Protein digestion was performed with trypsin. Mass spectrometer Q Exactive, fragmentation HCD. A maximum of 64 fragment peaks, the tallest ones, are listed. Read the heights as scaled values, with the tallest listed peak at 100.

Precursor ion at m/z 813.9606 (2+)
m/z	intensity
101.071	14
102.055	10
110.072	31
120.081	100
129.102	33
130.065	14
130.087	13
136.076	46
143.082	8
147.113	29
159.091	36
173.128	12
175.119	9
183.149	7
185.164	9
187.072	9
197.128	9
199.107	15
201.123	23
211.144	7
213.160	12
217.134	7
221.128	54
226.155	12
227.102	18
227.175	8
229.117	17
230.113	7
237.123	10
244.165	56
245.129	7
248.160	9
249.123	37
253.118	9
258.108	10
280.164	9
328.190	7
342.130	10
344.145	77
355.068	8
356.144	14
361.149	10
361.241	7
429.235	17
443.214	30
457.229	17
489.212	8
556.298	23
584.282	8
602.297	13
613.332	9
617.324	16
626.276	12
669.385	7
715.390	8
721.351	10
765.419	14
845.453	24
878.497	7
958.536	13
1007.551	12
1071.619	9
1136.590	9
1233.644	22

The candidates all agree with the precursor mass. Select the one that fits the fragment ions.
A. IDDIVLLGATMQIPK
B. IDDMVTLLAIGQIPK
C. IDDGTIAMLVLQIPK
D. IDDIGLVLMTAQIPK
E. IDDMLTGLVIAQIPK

Candidate A, IDDIVLLGATMQIPK. b and y ions matched in the spectrum: 10 for A, 4 for B, 4 for C, 5 for D and 4 for E.

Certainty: very high, 99%
Assignments: 147.113 y1; 244.165 y2; 845.453 y8; 958.536 y9; 1071.619 y10; 229.117 b2; 344.145 b3; 457.229 b4; 556.298 b5; 669.385 b6; 129.102 y1-H2O; 130.087 y1-NH3; 226.155 y2-H2O; 201.123 a2; 429.235 a4; 230.113 GAT internal; 443.214 DDIV internal; 101.071 imm Q